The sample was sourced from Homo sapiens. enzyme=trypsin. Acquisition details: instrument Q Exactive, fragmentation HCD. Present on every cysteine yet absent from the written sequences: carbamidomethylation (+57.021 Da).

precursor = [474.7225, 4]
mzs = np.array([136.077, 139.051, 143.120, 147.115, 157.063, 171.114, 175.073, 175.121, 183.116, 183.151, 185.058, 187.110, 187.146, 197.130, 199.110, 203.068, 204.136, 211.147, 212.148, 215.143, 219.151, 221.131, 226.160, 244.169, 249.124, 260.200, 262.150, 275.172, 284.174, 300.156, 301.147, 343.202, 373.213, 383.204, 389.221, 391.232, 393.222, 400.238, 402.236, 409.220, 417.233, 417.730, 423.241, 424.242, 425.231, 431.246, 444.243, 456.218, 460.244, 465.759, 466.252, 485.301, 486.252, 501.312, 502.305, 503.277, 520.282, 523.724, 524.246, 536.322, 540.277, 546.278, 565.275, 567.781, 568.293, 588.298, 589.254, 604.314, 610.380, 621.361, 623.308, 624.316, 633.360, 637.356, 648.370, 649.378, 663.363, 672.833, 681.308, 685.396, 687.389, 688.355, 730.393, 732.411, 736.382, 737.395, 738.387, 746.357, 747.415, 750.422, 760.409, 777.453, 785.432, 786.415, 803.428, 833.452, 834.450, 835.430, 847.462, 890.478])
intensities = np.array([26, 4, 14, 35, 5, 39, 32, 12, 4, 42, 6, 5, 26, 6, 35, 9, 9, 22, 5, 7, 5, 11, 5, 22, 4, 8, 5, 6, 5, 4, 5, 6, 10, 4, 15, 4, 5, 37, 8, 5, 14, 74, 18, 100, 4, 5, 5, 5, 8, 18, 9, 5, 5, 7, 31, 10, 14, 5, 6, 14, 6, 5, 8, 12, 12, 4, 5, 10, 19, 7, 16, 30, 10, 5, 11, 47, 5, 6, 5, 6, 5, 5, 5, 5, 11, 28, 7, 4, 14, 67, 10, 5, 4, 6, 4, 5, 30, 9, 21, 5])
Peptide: DSGEYHCVYHFVSAPK
ID confidence: strong, 85%
Not ruled out: something else [very weak, 15%]
Molecular formula: C85H118N22O26S | Backbone bonds with an ion: 9 of 15 | Protein's organism: Homo sapiens | Cleavage: one end was not made by the enzyme | Order taken from the database: D1-S2, G3-Y5, C7-Y9, S13-A14
Peak assignments:
m/z 147.115: y1
m/z 175.073: a2
m/z 136.077: Y immonium
m/z 244.169: y2
m/z 465.759: y8-H2O 2+
m/z 648.370: y6
m/z 604.314: y10 2+
m/z 203.068: b2
m/z 565.275: y14 3+
m/z 402.236: y4
m/z 501.312: y5
m/z 672.833: y11 2+
m/z 185.058: b2-H2O
m/z 393.222: y7 2+
m/z 785.432: y7